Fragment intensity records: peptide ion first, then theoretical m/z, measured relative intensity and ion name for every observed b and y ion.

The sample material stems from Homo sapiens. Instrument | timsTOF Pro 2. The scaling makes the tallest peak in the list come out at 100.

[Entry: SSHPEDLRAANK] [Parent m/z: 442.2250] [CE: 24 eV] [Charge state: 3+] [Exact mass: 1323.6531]
Product m/z, height, label
336.711, 83, y6++
458.746, 100, y8++
507.272, 80, y9++
538.226, 37, b5
589.781, 56, b11++
653.253, 51, b6
787.442, 31, y7
916.485, 38, y8
1013.537, 46, y9
$$$$

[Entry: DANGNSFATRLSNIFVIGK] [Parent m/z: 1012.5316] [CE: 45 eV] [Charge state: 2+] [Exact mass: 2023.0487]
Product m/z, height, label
317.218, 100, y3
358.136, 50, b4
416.287, 50, y4
790.482, 60, y7
877.514, 26, y8
878.364, 65, b9
990.598, 58, y9
1234.581, 67, b12
1318.784, 71, y12
1348.624, 71, b13
1461.708, 32, b14
1552.885, 71, y14
$$$$

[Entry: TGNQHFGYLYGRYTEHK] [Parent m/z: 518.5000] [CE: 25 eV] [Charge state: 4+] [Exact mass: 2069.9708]
Product m/z, height, label
284.172, 26, y2
509.741, 70, b9++
514.262, 100, y4
527.259, 39, y8++
538.237, 31, b5
583.801, 46, y9++
665.333, 40, y10++
767.378, 24, y12++
835.907, 38, y13++
894.410, 45, b15++
899.937, 33, y14++
905.390, 40, b8
$$$$

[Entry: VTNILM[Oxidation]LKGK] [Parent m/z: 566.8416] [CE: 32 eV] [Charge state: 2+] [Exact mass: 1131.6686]
Product m/z, height, label
315.166, 39, b3
332.229, 29, y3
428.250, 56, b4
445.313, 36, y4
541.334, 45, b5
592.349, 60, y5
688.370, 39, b6
705.433, 100, y6
801.454, 26, b7
818.517, 46, y7
929.549, 29, b8
932.560, 80, y8
986.570, 20, b9
1033.607, 28, y9
$$$$